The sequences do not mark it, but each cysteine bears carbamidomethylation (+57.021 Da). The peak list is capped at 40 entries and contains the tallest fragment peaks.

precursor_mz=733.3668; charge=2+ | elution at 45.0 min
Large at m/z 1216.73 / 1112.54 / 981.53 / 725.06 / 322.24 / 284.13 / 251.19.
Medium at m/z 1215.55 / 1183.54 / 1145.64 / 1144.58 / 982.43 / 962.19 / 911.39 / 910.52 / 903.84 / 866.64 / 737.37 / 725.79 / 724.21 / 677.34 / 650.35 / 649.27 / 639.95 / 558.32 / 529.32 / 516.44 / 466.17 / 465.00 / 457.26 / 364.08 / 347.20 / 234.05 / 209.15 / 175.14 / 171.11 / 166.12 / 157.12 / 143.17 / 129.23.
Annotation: 157.12 [y_1-H2O+] | 175.14 [y_1+] | 251.19 [b_2+] | 322.24 [b_3+] | 457.26 [a_4+] | 650.35 [y_6+] | 724.21 [precursor-H2O++] | 910.52 [y_8+] | 981.53 [y_9+] | 982.43 [y_9+ isotope] | 1144.58 [y_10+] | 1215.55 [y_11+]
Candidates, best first:
#1 IHAYAPYAFGAER | very strong
Molecular formula: C69H96N18O18; Calculated mass: 1464.7150 Da; Measured neutral mass: 1464.719 Da; Stretches of unproven order: I1-H2, P6-Y7, A8-E12

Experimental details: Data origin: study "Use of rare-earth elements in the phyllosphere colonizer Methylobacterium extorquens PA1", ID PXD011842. Sample organism: Methylorubrum extorquens PA1. Digestion: trypsin. Instrument = Orbitrap Fusion; fragmentation = HCD. Fragment m/z values are accurate only to about 0.5.